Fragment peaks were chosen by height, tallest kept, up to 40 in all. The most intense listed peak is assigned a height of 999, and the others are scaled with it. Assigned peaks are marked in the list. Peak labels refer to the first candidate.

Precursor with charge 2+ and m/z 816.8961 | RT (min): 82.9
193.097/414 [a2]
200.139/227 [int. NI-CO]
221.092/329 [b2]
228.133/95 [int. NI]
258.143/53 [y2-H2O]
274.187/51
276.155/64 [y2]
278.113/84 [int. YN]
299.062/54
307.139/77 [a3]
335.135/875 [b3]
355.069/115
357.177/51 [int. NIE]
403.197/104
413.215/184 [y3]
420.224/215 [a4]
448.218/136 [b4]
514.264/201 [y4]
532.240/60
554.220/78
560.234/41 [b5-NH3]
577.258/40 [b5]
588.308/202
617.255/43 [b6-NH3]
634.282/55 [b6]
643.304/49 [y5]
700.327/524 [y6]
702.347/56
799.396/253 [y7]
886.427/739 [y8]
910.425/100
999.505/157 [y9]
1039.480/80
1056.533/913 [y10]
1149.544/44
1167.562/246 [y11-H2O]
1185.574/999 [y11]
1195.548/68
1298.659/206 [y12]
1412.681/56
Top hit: GYNIEGLSVGETHEK - 99%
Theoretical neutral mass: 1631.7791 Da | Precursor mass error: -0.9 ppm | From protein: Acetolactate synthase small subunit (ilvH, O67703) | Position in protein: 52-66 | Protein's organism: Aquifex aeolicus | Stretches of unproven order: G1-Y2, E14-K15

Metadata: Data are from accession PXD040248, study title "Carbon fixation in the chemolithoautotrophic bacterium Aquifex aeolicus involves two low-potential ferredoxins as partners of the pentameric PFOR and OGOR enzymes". The sample under study is from Aquifex aeolicus. Sample details: strain: VF5; material: cells; medium: SME mineral medium with thiosulfate under H2/CO2; time: late exponential phase; extract: total protein extract (5% SDS), S-Trap digestion. The peptides result from digestion with trypsin. MS2 spectra: HCD, acquired on Q Exactive.